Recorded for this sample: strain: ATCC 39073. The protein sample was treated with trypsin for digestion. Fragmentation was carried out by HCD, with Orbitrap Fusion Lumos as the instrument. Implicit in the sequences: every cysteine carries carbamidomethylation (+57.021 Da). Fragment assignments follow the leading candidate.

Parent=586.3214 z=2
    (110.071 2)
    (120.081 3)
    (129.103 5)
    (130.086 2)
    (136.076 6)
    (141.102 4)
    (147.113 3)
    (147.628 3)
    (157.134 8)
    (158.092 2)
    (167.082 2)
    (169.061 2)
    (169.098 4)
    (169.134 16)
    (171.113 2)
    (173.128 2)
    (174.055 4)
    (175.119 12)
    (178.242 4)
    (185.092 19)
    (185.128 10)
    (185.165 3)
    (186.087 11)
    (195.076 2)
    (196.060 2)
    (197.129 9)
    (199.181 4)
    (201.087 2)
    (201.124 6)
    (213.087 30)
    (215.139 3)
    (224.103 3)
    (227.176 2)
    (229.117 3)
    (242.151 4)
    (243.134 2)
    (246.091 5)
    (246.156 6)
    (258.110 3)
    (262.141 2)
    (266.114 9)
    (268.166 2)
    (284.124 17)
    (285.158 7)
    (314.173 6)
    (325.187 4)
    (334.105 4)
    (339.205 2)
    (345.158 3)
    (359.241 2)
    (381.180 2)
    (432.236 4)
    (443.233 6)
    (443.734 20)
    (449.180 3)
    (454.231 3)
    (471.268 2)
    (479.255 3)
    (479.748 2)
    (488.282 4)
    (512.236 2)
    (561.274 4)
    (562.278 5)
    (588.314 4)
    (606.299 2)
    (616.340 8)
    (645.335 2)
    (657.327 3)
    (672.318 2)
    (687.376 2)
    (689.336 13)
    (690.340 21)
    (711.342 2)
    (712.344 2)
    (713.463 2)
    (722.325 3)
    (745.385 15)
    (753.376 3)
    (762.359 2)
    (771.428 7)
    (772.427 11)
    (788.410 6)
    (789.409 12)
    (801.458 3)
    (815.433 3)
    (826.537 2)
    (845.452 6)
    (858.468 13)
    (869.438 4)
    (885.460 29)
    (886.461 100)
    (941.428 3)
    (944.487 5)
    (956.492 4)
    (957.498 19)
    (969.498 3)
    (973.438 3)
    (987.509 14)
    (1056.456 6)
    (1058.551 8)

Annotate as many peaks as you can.
y(1) +R	175.12
y(2) +A	246.16
y(3) +I	359.24
y(4) +E	488.28
y(5) +Q	616.34
y(6) +E	745.39
y(7) +L	858.47
y(8) +E	987.51
y(9) +A	1058.55
b(2) +LA	185.13
b(3) +E	314.17
y(1)-NH3	158.09
y(8)-H2O	969.50
a(2)	157.13

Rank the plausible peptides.
1) LAELEQEIAR (confidence 0.99)
Likely co-fragmented peptide: DPAPVQEWAR, charge 2, m/z 584.79; its peaks: b(2) 213.09, b(3) 284.12, b(4) 381.18, y(3) 432.24, y(4) 561.27, y(5) 689.34, y(6) 788.41, y(7) 885.46, y(8) 956.49